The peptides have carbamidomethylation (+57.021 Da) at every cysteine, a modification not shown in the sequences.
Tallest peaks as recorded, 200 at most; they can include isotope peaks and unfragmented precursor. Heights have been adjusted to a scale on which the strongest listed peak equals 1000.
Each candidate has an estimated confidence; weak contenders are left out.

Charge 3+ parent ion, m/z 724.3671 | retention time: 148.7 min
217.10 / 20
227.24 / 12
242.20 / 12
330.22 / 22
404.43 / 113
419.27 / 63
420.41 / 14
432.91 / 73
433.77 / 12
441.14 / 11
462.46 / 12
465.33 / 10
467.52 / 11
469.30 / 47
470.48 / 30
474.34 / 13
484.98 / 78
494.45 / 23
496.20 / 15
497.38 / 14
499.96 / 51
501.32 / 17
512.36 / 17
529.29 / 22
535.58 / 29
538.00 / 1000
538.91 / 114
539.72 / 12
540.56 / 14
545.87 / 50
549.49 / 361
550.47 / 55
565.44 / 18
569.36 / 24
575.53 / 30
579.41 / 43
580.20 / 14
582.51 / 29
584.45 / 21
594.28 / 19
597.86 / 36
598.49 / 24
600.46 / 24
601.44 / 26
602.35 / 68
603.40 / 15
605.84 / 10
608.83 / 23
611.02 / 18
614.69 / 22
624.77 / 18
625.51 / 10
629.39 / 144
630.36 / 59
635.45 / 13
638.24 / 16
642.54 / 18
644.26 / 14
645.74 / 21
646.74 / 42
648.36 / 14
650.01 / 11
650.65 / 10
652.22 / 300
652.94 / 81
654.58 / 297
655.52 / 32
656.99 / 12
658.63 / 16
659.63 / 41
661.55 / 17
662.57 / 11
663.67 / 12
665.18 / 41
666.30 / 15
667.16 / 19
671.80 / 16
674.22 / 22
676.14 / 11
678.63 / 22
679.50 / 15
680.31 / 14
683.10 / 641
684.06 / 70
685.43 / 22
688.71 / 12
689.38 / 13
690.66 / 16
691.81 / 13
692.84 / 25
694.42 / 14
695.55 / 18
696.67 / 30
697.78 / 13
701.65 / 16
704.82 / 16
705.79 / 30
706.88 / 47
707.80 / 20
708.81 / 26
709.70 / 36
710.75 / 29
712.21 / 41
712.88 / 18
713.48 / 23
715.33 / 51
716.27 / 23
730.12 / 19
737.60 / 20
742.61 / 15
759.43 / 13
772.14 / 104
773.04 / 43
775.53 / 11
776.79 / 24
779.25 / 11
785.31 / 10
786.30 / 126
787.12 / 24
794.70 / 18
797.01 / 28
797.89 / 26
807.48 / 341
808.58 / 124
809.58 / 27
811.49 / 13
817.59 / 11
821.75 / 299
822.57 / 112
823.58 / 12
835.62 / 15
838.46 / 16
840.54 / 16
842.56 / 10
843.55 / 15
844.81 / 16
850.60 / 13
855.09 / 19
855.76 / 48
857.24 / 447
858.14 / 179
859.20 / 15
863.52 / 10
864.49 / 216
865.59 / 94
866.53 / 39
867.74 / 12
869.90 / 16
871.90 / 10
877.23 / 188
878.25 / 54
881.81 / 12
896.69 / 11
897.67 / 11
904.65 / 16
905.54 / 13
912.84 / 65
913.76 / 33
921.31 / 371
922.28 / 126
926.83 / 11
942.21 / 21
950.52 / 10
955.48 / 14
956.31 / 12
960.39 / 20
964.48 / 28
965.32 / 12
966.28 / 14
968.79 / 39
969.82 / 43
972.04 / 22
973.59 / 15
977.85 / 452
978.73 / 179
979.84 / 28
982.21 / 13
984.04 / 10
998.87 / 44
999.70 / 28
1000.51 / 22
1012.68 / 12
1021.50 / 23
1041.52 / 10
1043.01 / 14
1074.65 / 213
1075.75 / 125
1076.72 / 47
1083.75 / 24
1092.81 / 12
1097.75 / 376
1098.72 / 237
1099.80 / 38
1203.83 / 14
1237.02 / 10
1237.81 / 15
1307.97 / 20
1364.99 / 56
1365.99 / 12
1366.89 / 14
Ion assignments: 419.27 -> y3; 579.41 -> y4; 807.48 -> y6; 404.43 -> y6++; 864.49 -> y7; 1074.65 -> y9; 538.00 -> y9++; 602.35 -> y10++; 772.14 -> y13++; 821.75 -> y14++; 629.39 -> b5; 1097.75 -> b9; 549.49 -> b9++; 654.58 -> b11++; 683.10 -> b12++; 797.01 -> b14++; 877.23 -> b15++ or y15-H2O++; 420.41 -> y3 13C; 630.36 -> b5 13C; 808.58 -> y6 13C; 865.59 -> y7 13C; 1075.75 -> y9 13C; 1098.72 -> b9 13C
Peptide: RFPEVPELEPLGPMCPFR (near certain, 99%)
Calculated monoisotopic mass: 2170.0704 Da; Error: +4.2 ppm; Share of listed intensity explained: 46%; Order not fixed by the main ion series: R1-E4, P6-L8, P10-L11, P13-M14, P16-R18

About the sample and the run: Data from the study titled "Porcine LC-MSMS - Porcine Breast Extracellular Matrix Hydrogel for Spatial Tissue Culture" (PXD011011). Sampled organism(s): Sus scrofa domesticus. Sample details: material: decellularized breast fatty tissue extracellular matrix. The digestion used trypsin. Recorded on LTQ Orbitrap Elite. Fragments were measured at unit resolution, so match them within 0.5 m/z.